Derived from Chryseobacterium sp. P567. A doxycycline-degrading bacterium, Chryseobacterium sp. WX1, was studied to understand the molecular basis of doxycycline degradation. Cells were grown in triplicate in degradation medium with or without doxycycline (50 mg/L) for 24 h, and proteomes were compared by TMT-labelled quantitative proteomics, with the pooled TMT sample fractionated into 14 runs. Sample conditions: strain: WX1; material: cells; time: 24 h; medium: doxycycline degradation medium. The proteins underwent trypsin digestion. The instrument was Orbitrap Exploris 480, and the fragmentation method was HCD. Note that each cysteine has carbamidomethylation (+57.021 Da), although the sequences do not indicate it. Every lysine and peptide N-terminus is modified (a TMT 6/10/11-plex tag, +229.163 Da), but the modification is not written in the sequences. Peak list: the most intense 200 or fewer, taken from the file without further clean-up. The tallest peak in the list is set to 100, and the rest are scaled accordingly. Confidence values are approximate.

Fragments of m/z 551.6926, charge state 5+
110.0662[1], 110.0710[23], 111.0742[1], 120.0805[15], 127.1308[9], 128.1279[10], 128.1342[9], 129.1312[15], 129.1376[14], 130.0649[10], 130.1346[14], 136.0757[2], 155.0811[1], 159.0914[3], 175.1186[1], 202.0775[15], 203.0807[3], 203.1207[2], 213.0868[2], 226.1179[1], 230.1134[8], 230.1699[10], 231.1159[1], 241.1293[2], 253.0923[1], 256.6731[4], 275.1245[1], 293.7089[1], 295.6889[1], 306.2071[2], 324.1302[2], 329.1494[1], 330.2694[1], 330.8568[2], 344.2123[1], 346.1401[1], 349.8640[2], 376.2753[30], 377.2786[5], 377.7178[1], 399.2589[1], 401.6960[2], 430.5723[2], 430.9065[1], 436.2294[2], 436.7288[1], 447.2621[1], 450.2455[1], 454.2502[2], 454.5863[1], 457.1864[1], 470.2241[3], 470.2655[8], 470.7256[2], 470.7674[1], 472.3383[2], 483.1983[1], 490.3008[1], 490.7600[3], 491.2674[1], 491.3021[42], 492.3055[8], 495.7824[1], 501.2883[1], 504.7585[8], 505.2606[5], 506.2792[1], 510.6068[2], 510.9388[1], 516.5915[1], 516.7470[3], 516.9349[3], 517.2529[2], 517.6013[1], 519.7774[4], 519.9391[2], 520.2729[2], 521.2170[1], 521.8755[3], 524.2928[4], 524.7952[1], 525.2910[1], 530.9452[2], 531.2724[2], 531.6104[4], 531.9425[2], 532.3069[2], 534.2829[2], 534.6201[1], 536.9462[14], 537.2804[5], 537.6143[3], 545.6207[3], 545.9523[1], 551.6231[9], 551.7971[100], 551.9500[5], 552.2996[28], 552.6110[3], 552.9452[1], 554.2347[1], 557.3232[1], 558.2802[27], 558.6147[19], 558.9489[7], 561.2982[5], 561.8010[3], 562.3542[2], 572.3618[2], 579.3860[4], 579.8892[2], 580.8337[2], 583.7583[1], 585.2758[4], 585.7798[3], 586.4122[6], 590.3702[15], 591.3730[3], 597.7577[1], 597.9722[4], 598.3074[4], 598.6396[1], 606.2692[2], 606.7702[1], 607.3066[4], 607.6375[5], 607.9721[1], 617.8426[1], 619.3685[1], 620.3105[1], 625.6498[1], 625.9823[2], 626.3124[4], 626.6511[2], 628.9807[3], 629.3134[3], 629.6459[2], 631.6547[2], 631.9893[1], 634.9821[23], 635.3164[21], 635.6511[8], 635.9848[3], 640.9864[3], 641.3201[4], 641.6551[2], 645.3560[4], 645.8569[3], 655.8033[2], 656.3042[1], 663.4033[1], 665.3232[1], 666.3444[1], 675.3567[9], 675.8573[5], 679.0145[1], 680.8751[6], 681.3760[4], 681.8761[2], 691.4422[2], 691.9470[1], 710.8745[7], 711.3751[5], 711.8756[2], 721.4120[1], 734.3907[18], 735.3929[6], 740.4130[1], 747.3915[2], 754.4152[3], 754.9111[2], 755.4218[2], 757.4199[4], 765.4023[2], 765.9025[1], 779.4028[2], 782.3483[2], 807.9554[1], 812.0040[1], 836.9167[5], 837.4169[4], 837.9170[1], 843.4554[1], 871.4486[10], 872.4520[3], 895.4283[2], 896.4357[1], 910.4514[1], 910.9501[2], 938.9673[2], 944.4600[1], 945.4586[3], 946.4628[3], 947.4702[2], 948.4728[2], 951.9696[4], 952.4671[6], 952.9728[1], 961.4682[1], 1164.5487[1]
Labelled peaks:
* 376.28 = y_1
* 491.30 = y_2
* 590.37 = y_3
* 295.69 = y_3++
* 721.41 = y_4
* 506.28 = b_2
* 619.37 = b_3
* 734.39 = b_4
* 871.45 = b_5
* 436.23 = b_5++
* 504.76 = b_6++
* 561.30 = b_7++
* 617.84 = b_8++
* 675.36 = b_9++
* 710.87 = b_10++
* 779.40 = b_11++
* 519.94 = b_11+++
* 836.92 = b_12++
* 558.28 = b_12+++
* 910.45 = b_13++
* 607.31 = b_13+++
* 640.99 = b_14+++
* 572.36 = y_3-H2O
* 666.34 = b_9-H2O++
* 951.97 = b_14-H2O++
* 843.46 = a_5
* 203.12 = internal MV-CO
* 231.12 = internal MV
* 253.09 = internal DH
* 275.12 = internal HH
* 324.13 = internal DAH
* 346.14 = internal MVD
* 110.07 = imm H
* 120.08 = imm F
* 230.17 = tag ion
* 127.13 = reporter ion
* 128.13 = reporter ion
* 128.13 = reporter ion
* 129.13 = reporter ion
* 129.14 = reporter ion
* 130.13 = reporter ion
* 111.07 = imm H isotope
* 377.28 = y_1 isotope
* 436.73 = b_5++ isotope
* 492.31 = y_2 isotope
* 505.26 = b_6++ isotope
* 520.27 = b_11+++ isotope
* 558.61 = b_12+++ isotope
* 558.95 = b_12+++ 2nd isotope
* 561.80 = b_7++ isotope
* 591.37 = y_3 isotope
* 607.64 = b_13+++ isotope
* 607.97 = b_13+++ 2nd isotope
* 641.32 = b_14+++ isotope
* 641.66 = b_14+++ 2nd isotope
* 675.86 = b_9++ isotope
* 711.38 = b_10++ isotope
* 711.88 = b_10++ 2nd isotope
* 735.39 = b_4 isotope
* 837.42 = b_12++ isotope
* 837.92 = b_12++ 2nd isotope
* 872.45 = b_5 isotope
* 910.95 = b_13++ isotope
* 952.47 = b_14-H2O++ isotope
* 952.97 = b_14-H2O++ 2nd isotope
Assignment: EFIDHHLLDAHDFTLMVDK
How sure: 0.99
Other possibilities: none found
Elemental formula: C120[13C]8H194N28[15N]2O35S | Calculated monoisotopic mass: 2753.4253 Da | Precursor mass error: +0.5 ppm | Bonds covered: 17 of 18 | Source protein: ATP synthase subunit a (atpB, A0A1Z3W0S4) | Location: 47-65 | Observed mass: 2753.427 Da | Order not shown by the fragments: E1-F2